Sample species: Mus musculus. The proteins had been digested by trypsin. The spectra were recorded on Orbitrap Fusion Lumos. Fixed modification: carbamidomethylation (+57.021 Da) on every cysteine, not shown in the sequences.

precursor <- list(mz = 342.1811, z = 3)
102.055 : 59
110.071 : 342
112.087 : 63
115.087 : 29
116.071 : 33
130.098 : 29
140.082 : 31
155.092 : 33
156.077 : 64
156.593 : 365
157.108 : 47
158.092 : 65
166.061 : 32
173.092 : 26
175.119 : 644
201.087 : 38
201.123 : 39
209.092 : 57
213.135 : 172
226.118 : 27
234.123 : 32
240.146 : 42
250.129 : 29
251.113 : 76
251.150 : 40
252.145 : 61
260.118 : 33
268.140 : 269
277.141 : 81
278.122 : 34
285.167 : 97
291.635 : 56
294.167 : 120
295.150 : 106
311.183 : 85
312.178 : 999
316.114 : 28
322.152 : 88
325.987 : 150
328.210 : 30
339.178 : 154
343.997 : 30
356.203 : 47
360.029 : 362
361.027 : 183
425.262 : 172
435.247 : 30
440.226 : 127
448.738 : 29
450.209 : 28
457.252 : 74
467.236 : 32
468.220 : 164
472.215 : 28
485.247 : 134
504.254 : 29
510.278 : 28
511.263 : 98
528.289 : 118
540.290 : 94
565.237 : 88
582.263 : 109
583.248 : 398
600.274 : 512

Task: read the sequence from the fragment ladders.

The precursor ion at m/z 342.1811 carries charge 3+, so its neutral mass is 1023.521 Da.

We read the y series from the C-terminus, starting from water plus a proton (19.018):
y1 175.119: +156.101 = R
y2 312.178: +137.059 = H
y3 425.262: +113.084 = L/I
y4 540.290: +115.028 = D
Between the last y ion and the whole peptide (MH+): 484.24 = an unassigned stretch

Beginning at a proton (1.007), read the b ions from the N-terminus:
b2 285.167: +284.160 = a gap consistent with Q + R
b3 356.203: +71.036 = A
b4 485.247: +129.044 = E
b5 600.274: +115.027 = D
From the end of the b ladder to the whole peptide (MH+, less water): 406.24 = an unassigned stretch

Combined: {284.160}AEDLHR. These steps give only the mass of each gap. Read L as L or I.

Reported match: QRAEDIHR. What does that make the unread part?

QR weighs 284.160, for the gap of 284.160.
The whole peptide comes to 1023.521 Da, against 1023.521 measured.

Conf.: firm
Fragment ions: {"y1": 175.119, "y2": 312.178, "y2(2+)": 156.593, "y3": 425.262, "y3(2+)": 213.135, "y4": 540.290, "y7(2+)": 448.738, "b2": 285.167, "b3": 356.203, "b4": 485.247, "b5": 600.274, "y1-H2O": 157.108, "y1-NH3": 158.092, "y2-H2O": 294.167, "y2-NH3": 295.150, "y7-NH3(2+)": 440.226, "b2-NH3": 268.140, "b3-NH3": 339.178, "b4-H2O": 467.236, "b4-NH3": 468.220, "b4-H2O(2+)": 234.123, "b5-H2O": 582.263, "b5-NH3": 583.248, "b5-H2O(2+)": 291.635, "a3": 328.210, "a4": 457.252, "AE-CO internal": 173.092, "AE internal": 201.087, "IH internal": 251.150, "AED internal": 316.114, "RAED internal": 472.215, "immonium E": 102.055, "immonium H": 110.071, "immonium R-NH3": 112.087}